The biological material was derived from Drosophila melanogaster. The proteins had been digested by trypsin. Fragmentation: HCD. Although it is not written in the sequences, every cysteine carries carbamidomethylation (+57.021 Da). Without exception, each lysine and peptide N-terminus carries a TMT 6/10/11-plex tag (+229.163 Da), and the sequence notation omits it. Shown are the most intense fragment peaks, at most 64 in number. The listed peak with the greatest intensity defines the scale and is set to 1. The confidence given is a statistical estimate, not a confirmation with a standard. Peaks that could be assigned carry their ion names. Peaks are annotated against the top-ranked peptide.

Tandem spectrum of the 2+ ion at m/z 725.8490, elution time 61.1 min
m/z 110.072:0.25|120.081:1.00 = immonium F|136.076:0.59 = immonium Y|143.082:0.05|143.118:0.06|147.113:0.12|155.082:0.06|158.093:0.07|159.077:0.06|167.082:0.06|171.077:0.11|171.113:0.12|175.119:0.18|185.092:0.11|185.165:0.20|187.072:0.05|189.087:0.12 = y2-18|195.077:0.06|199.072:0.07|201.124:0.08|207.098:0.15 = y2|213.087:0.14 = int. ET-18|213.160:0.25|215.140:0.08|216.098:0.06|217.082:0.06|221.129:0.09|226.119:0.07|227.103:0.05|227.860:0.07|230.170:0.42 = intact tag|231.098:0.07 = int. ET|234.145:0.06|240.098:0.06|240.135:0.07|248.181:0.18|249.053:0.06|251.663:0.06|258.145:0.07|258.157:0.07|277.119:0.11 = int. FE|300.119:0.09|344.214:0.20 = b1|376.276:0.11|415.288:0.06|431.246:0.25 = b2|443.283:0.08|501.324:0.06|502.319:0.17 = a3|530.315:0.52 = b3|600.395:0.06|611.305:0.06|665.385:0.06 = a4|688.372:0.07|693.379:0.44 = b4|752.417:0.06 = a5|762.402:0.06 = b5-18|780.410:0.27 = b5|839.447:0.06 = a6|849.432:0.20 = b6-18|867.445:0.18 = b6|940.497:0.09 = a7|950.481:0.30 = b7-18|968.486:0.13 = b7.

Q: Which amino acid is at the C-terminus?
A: Serine (S).

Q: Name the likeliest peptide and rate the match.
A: NSVYSSTFETS
Confidence: secure